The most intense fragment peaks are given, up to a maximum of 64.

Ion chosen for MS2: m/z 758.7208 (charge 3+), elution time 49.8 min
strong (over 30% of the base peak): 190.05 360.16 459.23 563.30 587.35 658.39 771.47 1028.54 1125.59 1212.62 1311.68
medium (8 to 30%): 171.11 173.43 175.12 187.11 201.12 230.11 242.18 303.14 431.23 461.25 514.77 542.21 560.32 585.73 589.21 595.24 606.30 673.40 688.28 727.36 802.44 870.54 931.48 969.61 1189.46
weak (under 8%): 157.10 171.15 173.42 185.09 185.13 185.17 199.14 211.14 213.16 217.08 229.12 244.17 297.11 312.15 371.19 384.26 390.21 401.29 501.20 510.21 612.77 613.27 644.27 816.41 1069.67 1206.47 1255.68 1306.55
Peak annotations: 175.12: y1 +R; 401.29: y3 +LL; 587.35: y5 +GE; 658.39: y6 +A; 771.47: y7 +L; 870.54: y8 +V; 969.61: y9 +V; 230.11: b2 +TQ; 589.21: b5 +DDE; 688.28: b6 +V; 1206.47: b12; 384.26: y3-NH3; 371.19: int. LAGE
Putative peptide: TQDDEVGDGTTSVVVLAGELLR 0.99
Formula: C95H160N26O38; Calculated mass: 2273.1387 Da; Bond coverage: 11 of 21; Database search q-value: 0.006; Observed mass: 2273.141 Da; Residues the ladder does not order: T1-Q2, D3-E5, G7-S12, G18-E19

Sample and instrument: Digest: trypsin. Spectra from Orbitrap Fusion, fragmentation method HCD.